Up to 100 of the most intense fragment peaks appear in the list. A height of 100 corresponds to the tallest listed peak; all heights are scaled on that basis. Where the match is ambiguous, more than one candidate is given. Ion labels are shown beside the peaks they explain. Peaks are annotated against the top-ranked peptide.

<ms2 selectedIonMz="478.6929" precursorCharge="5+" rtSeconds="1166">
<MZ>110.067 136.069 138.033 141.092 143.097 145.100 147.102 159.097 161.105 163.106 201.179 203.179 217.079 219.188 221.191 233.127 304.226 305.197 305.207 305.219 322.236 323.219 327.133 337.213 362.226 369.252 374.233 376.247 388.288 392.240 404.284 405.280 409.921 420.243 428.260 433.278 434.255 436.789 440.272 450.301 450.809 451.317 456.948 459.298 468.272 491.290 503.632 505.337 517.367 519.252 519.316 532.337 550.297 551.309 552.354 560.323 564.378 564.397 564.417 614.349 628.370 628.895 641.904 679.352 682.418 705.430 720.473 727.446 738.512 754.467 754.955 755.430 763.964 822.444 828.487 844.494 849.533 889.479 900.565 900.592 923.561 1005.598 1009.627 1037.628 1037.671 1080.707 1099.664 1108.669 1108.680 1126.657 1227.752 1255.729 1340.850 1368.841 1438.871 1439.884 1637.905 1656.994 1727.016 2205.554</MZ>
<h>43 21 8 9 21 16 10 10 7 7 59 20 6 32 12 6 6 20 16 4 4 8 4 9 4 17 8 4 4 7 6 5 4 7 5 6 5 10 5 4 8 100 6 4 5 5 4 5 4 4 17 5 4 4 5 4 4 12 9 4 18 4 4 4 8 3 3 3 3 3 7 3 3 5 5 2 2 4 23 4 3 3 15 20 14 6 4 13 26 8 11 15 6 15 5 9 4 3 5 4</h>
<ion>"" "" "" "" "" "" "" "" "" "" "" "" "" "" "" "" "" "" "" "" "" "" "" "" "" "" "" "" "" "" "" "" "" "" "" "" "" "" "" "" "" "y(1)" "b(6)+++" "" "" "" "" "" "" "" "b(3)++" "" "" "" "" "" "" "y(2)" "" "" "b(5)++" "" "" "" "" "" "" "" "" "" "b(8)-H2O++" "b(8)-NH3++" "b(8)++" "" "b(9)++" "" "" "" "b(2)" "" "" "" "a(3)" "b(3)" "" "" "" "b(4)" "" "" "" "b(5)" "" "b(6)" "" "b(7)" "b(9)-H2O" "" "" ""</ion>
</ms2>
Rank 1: (itraq8)-K(itraq8)YHAFLASEAVIK(itraq8)
Estimated confidence: 99%
Calculated mass: 2388.4297 Da
Precursor error: -0.7 ppm
Matched intensity: 29%
Bonds covered: 10 of 12
Measured neutral mass: 2388.428 Da
Stretches of unproven order: K1-Y2, A10-V11

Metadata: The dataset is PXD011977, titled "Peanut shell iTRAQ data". The biological source of the sample is Arachis hypogaea. Protease: trypsin. Instrument: TripleTOF 5600.